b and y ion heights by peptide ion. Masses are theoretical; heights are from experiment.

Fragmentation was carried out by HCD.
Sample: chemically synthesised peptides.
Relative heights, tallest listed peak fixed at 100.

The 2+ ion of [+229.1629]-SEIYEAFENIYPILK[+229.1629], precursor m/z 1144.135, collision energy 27
(699.4966 m/z, 100) y4
(862.5599 m/z, 46) y5
(376.2757 m/z, 44) y1
(489.3598 m/z, 27) y2
(851.4348 m/z, 26) b5
(922.4719 m/z, 24) b6
(559.3289 m/z, 21) b3
(1198.5829 m/z, 17) b8
(1425.7100 m/z, 17) b10
(1588.7733 m/z, 17) b11
(1069.5403 m/z, 16) b7
(446.2448 m/z, 15) b2
(722.3922 m/z, 15) b4
(1089.6869 m/z, 14) y7
(1312.6259 m/z, 13) b9
(975.6440 m/z, 10) y6
(1365.7980 m/z, 9) y9
(1436.8351 m/z, 9) y10
(1218.7295 m/z, 8) y8
(317.2022 m/z, 7) b1
(1565.8777 m/z, 5) y11
(1728.9410 m/z, 4) y12
(602.4438 m/z, 3) y3
(1798.9100 m/z, 2) b13
(1911.9941 m/z, 2) b14

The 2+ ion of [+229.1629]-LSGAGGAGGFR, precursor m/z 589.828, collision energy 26
(836.4009 m/z, 100) y10
(343.2543 m/z, 65) b1
(175.1190 m/z, 46) y1
(857.4678 m/z, 45) b9
(1004.5363 m/z, 35) b10
(749.3689 m/z, 27) y9
(743.4249 m/z, 21) b7
(430.2863 m/z, 19) b2
(558.3448 m/z, 18) b4
(672.3878 m/z, 16) b6
(800.4464 m/z, 16) b8
(621.3104 m/z, 13) y7
(615.3663 m/z, 10) b5
(487.3078 m/z, 7) b3
(564.2889 m/z, 5) y6

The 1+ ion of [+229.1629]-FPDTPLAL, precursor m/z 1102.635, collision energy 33
(589.3184 m/z, 100) b3
(377.2386 m/z, 74) b1
(690.3660 m/z, 38) b4
(413.2758 m/z, 20) y4
(726.4033 m/z, 13) y7
(900.5028 m/z, 12) b6
(971.5400 m/z, 11) b7
(514.3235 m/z, 4) y5
(474.2914 m/z, 3) b2
(787.4188 m/z, 2) b5
(203.1390 m/z, 1) y2
(316.2231 m/z, 1) y3

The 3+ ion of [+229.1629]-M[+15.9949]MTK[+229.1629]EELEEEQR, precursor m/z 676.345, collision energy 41
(303.1775 m/z, 100) y2
(175.1190 m/z, 58) y1
(709.8699 m/z, 47) y9^2
(561.2627 m/z, 30) y4
(432.2201 m/z, 25) y3
(825.9139 m/z, 21) y11^2
(803.3893 m/z, 20) y6
(932.4319 m/z, 17) y7
(760.3937 m/z, 15) y10^2
(1061.4746 m/z, 14) y8
(1650.8206 m/z, 11) y11
(690.3053 m/z, 10) y5
(612.8221 m/z, 9) b6^2
(548.3008 m/z, 5) b5^2
(733.8854 m/z, 5) b8^2
(377.2056 m/z, 4) b1
(669.3641 m/z, 4) b7^2
(483.7795 m/z, 3) b4^2
(1418.7324 m/z, 3) y9

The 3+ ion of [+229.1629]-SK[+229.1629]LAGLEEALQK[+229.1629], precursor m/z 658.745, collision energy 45
(376.2757 m/z, 100) y1
(458.3050 m/z, 100) b5^2
(579.3683 m/z, 83) b7^2
(504.3343 m/z, 70) y2
(643.8896 m/z, 67) b8^2
(429.7943 m/z, 50) b4^2
(514.8470 m/z, 45) b6^2
(617.4184 m/z, 35) y3
(394.2757 m/z, 33) b3^2
(337.7337 m/z, 32) b2^2
(688.4555 m/z, 29) y4
(674.4601 m/z, 28) b2
(915.6028 m/z, 26) b5
(679.4082 m/z, 25) b9^2
(317.2022 m/z, 21) b1
(858.5813 m/z, 19) b4
(787.5442 m/z, 18) b3
(1286.7720 m/z, 17) b8
(817.4981 m/z, 16) y5
(1157.7294 m/z, 16) b7
(1028.6869 m/z, 11) b6
(946.5406 m/z, 10) y6
(1116.6462 m/z, 8) y8
(1187.6833 m/z, 6) y9
(1357.8091 m/z, 6) b9
(1059.6248 m/z, 4) y7
(1300.7673 m/z, 3) y10
(735.9503 m/z, 2) b10^2

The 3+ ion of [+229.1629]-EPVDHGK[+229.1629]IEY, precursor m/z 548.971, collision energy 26
(670.3609 m/z, 100) b4
(488.2767 m/z, 96) y6^2
(838.4872 m/z, 67) y5
(404.2136 m/z, 52) b5^2
(611.3532 m/z, 26) b7^2
(432.7243 m/z, 22) b6^2
(643.8508 m/z, 22) y9^2
(359.2128 m/z, 19) b1
(555.3340 m/z, 19) b3
(545.7902 m/z, 15) y7^2
(781.4657 m/z, 11) y4
(667.8953 m/z, 7) b8^2
(182.0812 m/z, 4) y1
(456.2656 m/z, 4) b2
(732.4166 m/z, 4) b9^2
(807.4199 m/z, 4) b5

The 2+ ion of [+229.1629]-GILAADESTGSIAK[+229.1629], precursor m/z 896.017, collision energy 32
(770.4610 m/z, 100) b6
(400.2757 m/z, 99) b2
(513.3598 m/z, 96) b3
(584.3969 m/z, 83) b4
(376.2757 m/z, 82) y1
(447.3128 m/z, 78) y2
(1021.5727 m/z, 59) y8
(655.4340 m/z, 41) b5
(287.1917 m/z, 40) b1
(892.5301 m/z, 40) y7
(1207.6367 m/z, 40) y10
(1278.6738 m/z, 39) y11
(704.4504 m/z, 35) y5
(899.5035 m/z, 34) b7
(1136.5996 m/z, 32) y9
(1391.7579 m/z, 29) y12
(805.4981 m/z, 26) y6
(560.3969 m/z, 22) y3
(1231.6367 m/z, 22) b11
(986.5356 m/z, 19) b8
(1415.7579 m/z, 17) b13
(647.4290 m/z, 16) y4
(1344.7208 m/z, 13) b12
(1087.5833 m/z, 10) b9
(1144.6047 m/z, 9) b10
(1504.8420 m/z, 4) y13

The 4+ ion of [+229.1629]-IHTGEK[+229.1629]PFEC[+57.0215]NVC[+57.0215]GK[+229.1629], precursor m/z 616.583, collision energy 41
(593.3278 m/z, 100) y3
(562.8450 m/z, 84) b6^2
(433.2972 m/z, 81) y2
(343.2543 m/z, 31) b1
(375.5658 m/z, 24) b6^3
(480.3132 m/z, 24) b2
(749.4269 m/z, 21) b9^2
(376.2757 m/z, 19) y1
(767.4249 m/z, 13) b5
(886.4637 m/z, 13) b11^2
(384.2161 m/z, 12) b5^2
(684.9056 m/z, 12) b8^2
(499.9537 m/z, 10) b9^3
(692.3962 m/z, 10) y4
(240.6602 m/z, 9) b2^2
(407.9167 m/z, 9) b7^3
(297.1676 m/z, 7) y3^2
(319.6948 m/z, 7) b4^2
(291.1841 m/z, 5) b3^2
(456.9395 m/z, 5) b8^3
(581.3608 m/z, 5) b3
(829.4423 m/z, 5) b10^2
(611.3714 m/z, 4) b7^2
(806.4392 m/z, 4) y5
(638.3823 m/z, 3) b4
(553.2972 m/z, 2) b10^3
(591.3116 m/z, 2) b11^3
(217.1522 m/z, 1) y2^2
(1124.6829 m/z, 1) b6

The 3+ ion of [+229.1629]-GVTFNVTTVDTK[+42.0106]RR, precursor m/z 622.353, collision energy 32
(301.6903 m/z, 100) y4^2
(748.4191 m/z, 43) b5
(616.3413 m/z, 24) y10^2
(175.1190 m/z, 23) y1
(634.3762 m/z, 22) b4
(487.3078 m/z, 19) b3
(847.4875 m/z, 15) b6
(602.3733 m/z, 12) y4
(845.9699 m/z, 10) b13^2
(386.2601 m/z, 9) b2
(1263.6782 m/z, 8) b10
(287.1917 m/z, 4) b1
(359.2037 m/z, 4) y5^2
(408.7379 m/z, 4) y6^2
(509.7856 m/z, 4) y8^2
(740.3994 m/z, 4) y12^2
(459.2618 m/z, 3) y7^2
(559.3198 m/z, 3) y9^2
(717.4002 m/z, 3) y5
(948.5352 m/z, 3) b7
(251.1664 m/z, 2) y3^2
(689.8755 m/z, 2) y11^2
(816.4686 m/z, 2) y6
(917.5163 m/z, 2) y7
(1018.5640 m/z, 2) y8
(1049.5829 m/z, 2) b8
(789.9335 m/z, 1) y13^2

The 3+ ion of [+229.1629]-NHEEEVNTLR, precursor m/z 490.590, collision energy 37
(481.2720 m/z, 100) b2
(344.2131 m/z, 77) b1
(305.6609 m/z, 75) b3^2
(370.1823 m/z, 70) b4^2
(503.2936 m/z, 68) y4
(241.1397 m/z, 61) b2^2
(602.3621 m/z, 52) y5
(434.7036 m/z, 49) b5^2
(731.4046 m/z, 45) y6
(860.4472 m/z, 39) y7
(175.1190 m/z, 37) y1
(389.2507 m/z, 19) y3
(610.3146 m/z, 16) b3
(868.3998 m/z, 11) b5
(288.2030 m/z, 10) y2
(739.3572 m/z, 10) b4
(989.4898 m/z, 10) y8
(484.2378 m/z, 5) b6^2
(541.2592 m/z, 4) b7^2
(563.7780 m/z, 2) y9^2
(967.4683 m/z, 1) b6

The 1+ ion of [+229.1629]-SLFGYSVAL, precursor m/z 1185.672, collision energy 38
(317.2022 m/z, 100) b1
(430.2863 m/z, 87) b2
(634.3762 m/z, 83) b4
(577.3547 m/z, 61) b3
(884.4716 m/z, 51) b6
(797.4395 m/z, 49) b5
(983.5400 m/z, 9) b7
(1054.5770 m/z, 4) b8
(203.1390 m/z, 3) y2

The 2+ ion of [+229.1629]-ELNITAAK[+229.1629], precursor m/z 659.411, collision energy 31
(619.3976 m/z, 100) y4
(376.2757 m/z, 76) y1
(359.2128 m/z, 70) b1
(586.3398 m/z, 64) b3
(846.5247 m/z, 60) y6
(699.4238 m/z, 59) b4
(959.6087 m/z, 54) y7
(942.5458 m/z, 40) b7
(472.2969 m/z, 38) b2
(518.3500 m/z, 37) y3
(447.3128 m/z, 32) y2
(732.4817 m/z, 28) y5
(800.4716 m/z, 27) b5
(871.5087 m/z, 24) b6